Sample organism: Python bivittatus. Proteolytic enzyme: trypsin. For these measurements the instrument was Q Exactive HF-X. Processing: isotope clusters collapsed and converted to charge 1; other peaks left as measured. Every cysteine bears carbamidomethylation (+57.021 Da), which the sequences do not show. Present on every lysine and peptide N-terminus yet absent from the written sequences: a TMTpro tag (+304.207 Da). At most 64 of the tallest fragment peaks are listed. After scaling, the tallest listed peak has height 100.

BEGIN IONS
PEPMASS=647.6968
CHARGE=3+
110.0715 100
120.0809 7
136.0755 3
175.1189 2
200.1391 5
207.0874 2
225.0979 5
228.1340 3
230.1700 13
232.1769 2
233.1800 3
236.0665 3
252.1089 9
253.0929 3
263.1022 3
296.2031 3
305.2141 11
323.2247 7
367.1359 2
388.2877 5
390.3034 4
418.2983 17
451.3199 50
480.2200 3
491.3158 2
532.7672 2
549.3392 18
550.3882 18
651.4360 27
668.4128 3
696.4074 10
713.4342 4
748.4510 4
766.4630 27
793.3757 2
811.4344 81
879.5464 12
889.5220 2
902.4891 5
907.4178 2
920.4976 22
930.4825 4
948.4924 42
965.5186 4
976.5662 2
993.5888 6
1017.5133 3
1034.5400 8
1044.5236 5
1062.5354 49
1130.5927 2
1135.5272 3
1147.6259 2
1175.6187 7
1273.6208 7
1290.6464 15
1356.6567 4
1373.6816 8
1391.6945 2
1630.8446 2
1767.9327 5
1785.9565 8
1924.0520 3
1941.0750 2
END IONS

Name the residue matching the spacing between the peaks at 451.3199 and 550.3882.
gap=99.0683; residue=valine (V); residue mass=99.0684

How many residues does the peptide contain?
The peptide has 11 residues.

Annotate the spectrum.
{"110.0715": "H immonium", "811.4344": "b4", "451.3199": "y1", "1062.5354": "b6", "948.4924": "b5", "766.4630": "y4", "651.4360": "y3", "920.4976": "a5", "550.3882": "y2", "549.3392": "b2", "418.2983": "b1", "1290.6464": "b8", "879.5464": "y5", "305.2141": "tag ion", "696.4074": "b3", "252.1089": "HN internal", "1373.6816": "b9-H2O", "1034.5400": "a6", "120.0809": "F immonium", "1273.6208": "b8-NH3", "1175.6187": "b7", "993.5888": "y6", "1044.5236": "b6-H2O", "200.1391": "NL-CO internal", "225.0979": "DH-CO internal", "930.4825": "b5-H2O", "748.4510": "y4-H2O", "390.3034": "a1", "253.0929": "DH internal", "480.2200": "DHNL internal", "228.1340": "NL internal", "668.4128": "a3", "263.1022": "FD internal", "367.1359": "DHN internal", "1147.6259": "a7", "1941.0750": "p", "1391.6945": "b9", "976.5662": "y6-NH3"}

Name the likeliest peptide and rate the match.
LMFDHNLDTVK, probability 99%

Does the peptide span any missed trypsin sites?
Missed cleavages: none.

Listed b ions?
b1, b2, b3, b4, b5, b6, b7, b8 and b9.

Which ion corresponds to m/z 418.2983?
The peak at m/z 418.2983 comes from b1, that is, the first residue (L), charge 1+.